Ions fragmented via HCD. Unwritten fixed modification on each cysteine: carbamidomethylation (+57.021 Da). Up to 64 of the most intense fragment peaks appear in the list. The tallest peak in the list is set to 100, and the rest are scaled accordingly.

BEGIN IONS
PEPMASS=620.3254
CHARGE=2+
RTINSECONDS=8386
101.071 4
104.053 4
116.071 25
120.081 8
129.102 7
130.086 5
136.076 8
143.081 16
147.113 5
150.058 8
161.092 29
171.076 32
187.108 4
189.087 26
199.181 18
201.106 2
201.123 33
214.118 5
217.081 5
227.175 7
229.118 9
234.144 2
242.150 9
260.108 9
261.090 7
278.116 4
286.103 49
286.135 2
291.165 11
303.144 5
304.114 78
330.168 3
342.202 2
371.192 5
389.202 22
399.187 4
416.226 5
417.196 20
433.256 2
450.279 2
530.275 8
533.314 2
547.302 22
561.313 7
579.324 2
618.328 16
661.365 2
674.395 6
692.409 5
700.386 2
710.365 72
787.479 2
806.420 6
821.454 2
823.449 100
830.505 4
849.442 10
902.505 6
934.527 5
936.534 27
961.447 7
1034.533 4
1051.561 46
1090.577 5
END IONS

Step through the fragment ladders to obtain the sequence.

The 2+ precursor ion, m/z 620.3254, has neutral mass 1238.636 Da.

y fragments, read from the C-terminus, starting with one water and one proton (19.018):
y1 150.058: +131.040 = M
y2 278.116: +128.058 = Q
y4 547.302: +269.186 = a gap (could be L/I + R, in either order)
y5 710.365: +163.063 = Y
y6 823.449: +113.084 = L/I
y7 936.534: +113.085 = L/I
y8 1051.561: +115.027 = D
Spacing between the final y ion and MH+: 188.08 = a gap (could be S + T, in either order)

b series read N-terminus first; origin at a proton (1.007):
b2 189.087: +188.080 = a gap (could be G + M, or S + T, in either order)
b3 304.114: +115.027 = D
b4 417.196: +113.082 = L/I
b5 530.275: +113.079 = L/I
b7 849.442: +319.167 = a gap (could be R + Y, in either order)
b9 1090.577: +241.135 = a gap (could be L/I + Q, in either order)
Going from the last b ion to the whole peptide (MH+ minus water): 131.06 = M

Joining the ladders at b 849.442 and y 547.302: 156.09 = R
Joining the ladders at b 849.442 and y 278.116: 113.09 = L/I

The steps fix <gap 188.080>DLLYRLQM, where a mass stands for residues that they leave open. L stands for leucine or isoleucine, which have the same mass.

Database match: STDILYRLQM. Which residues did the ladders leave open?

ST accounts for the 188.080 gap (calc. 188.080).
Calculated mass 1238.633 Da; observed 1238.636 Da.

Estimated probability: 0.99
Fragment ions: 101.071 -> imm. Q | 104.053 -> imm. M | 136.076 -> imm. Y | 150.058 -> y1+ | 161.092 -> a2+ | 171.076 -> b2-H2O+ | 189.087 -> b2+ | 199.181 -> internal IL-CO | 201.123 -> internal DI-CO | 217.081 -> internal TD | 227.175 -> internal IL | 229.118 -> internal DI | 242.150 -> internal LQ | 260.108 -> y2-H2O+ | 261.090 -> y2-NH3+ | 278.116 -> y2+ | 286.103 -> b3-H2O+ | 304.114 -> b3+ | 330.168 -> internal TDI | 342.202 -> internal DIL | 389.202 -> a4+ | 399.187 -> b4-H2O+ | 416.226 -> b7-H2O++ | 417.196 -> b4+ | 433.256 -> internal LYR | 530.275 -> b5+ | 547.302 -> y4+ | 561.313 -> internal YRLQ | 710.365 -> y5+ | 806.420 -> y6-NH3+ | 821.454 -> a7+ | 823.449 -> y6+ | 849.442 -> b7+ | 936.534 -> y7+ | 1034.533 -> y8-NH3+ | 1051.561 -> y8+ | 1090.577 -> b9+